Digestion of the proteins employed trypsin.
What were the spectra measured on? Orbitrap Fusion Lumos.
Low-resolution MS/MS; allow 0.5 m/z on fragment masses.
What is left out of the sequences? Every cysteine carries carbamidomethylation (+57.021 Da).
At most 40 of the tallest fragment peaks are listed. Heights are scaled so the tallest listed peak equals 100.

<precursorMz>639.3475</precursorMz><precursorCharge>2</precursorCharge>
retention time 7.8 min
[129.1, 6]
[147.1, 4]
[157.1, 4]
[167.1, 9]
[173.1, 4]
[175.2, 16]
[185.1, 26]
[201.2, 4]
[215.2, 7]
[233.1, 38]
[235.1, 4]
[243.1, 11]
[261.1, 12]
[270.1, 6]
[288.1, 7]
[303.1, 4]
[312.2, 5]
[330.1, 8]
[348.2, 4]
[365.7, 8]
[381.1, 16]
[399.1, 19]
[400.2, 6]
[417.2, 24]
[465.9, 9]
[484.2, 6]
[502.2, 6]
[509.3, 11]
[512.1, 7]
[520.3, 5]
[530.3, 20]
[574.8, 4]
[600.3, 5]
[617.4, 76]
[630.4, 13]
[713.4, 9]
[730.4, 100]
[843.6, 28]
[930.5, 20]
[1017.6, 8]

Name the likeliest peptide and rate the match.
EMSSIISLNKR, almost certain, 99%

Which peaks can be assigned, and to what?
[(157.1, "y1-18"), (175.2, "y1"), (233.1, "a2"), (243.1, "b2-18"), (261.1, "b2"), (303.1, "y2"), (330.1, "b3-18"), (348.2, "b3"), (365.7, "y6^2"), (399.1, "y3-18"), (417.2, "y3 or b4-18"), (465.9, "y8^2"), (509.3, "y9^2"), (520.3, "a5"), (530.3, "y4"), (574.8, "y10^2"), (600.3, "y5-17"), (617.4, "y5"), (630.4, "precursor-18^2"), (713.4, "y6-17"), (730.4, "y6"), (843.6, "y7"), (930.5, "y8"), (1017.6, "y9")]

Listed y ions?
y1, y2, y4, y5, y6, y7, y8, y9 and y10.

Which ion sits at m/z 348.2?
m/z 348.2 is identified as b3, representing the first 3 residues (EMS), charge 1+.